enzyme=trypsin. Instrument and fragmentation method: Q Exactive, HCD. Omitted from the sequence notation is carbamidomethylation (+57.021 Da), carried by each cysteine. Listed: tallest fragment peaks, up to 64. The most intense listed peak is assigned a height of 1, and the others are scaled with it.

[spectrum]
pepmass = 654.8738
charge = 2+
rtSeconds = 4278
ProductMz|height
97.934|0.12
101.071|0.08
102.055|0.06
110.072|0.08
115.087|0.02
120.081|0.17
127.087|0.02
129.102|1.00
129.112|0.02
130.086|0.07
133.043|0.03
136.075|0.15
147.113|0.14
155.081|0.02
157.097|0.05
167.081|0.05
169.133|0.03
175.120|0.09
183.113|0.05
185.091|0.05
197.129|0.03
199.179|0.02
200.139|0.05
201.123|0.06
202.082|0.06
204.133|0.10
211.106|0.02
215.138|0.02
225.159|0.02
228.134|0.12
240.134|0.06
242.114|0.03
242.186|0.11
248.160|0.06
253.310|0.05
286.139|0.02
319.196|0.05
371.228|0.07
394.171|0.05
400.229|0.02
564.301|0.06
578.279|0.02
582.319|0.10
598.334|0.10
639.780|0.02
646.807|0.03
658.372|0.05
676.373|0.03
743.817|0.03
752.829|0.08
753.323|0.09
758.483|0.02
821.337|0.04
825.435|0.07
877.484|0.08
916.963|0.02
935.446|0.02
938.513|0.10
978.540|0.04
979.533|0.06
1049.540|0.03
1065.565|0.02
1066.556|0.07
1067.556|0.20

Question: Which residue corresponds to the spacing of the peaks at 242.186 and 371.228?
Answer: The observed gap, 129.042, agrees with the residue mass of glutamate (E), 129.043.

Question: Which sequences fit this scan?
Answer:
  LKELTEYLATK 0.99

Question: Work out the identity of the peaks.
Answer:
- y1-H2O, 129.102
- y9, 1067.556
- immonium Y, 136.075
- y1, 147.113
- b2, 242.186
- y10(2+), 598.334
- y8, 938.513
- y1-NH3, 130.086
- b3, 371.228
- y7, 825.435
- y2, 248.160
- immonium E, 102.055
- y3, 319.196
- y9-H2O, 1049.540
- b2-NH3, 225.159

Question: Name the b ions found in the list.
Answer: b2 and b3.

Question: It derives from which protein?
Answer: Calponin-homology (CH) domain-containing protein (NEMVEDRAFT_v1g211305, A7SF38), residues 2436 to 2446 (other genes whose proteins hold it: 1).